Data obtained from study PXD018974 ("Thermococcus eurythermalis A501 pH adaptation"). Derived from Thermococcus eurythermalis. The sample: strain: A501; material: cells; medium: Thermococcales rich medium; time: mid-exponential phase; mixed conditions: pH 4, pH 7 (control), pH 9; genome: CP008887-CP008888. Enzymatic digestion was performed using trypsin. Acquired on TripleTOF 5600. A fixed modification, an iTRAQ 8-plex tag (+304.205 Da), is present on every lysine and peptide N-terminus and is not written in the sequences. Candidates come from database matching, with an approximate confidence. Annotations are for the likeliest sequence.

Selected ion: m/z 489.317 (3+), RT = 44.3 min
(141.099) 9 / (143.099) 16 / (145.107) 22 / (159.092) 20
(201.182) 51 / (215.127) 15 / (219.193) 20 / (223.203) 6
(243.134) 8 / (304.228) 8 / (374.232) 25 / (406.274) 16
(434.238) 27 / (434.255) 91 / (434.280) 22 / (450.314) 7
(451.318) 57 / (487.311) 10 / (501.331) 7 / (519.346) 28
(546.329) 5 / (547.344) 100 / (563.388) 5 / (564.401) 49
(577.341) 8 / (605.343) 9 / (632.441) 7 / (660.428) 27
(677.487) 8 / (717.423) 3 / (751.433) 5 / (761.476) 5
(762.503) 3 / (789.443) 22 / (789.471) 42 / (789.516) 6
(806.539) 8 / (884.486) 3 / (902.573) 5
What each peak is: 451.318 (y1+), 564.401 (y2+), 677.487 (y3+), 806.539 (y4+), 434.255 (b1+), 547.344 (b2+), 660.428 (b3+), 789.471 (b4+), 902.573 (b5+), 434.280 (y1-NH3+), 789.516 (y4-NH3+), 406.274 (a1+), 519.346 (a2+), 632.441 (a3+), 761.476 (a4+), 243.134 (IE internal)
Peptide candidates:
1. ELIEILK: tentative, 50%
2. ELLELLK: tentative, 50%
Mass alone cannot separate the I and L versions.
Precursor neutral mass: 1464.929 Da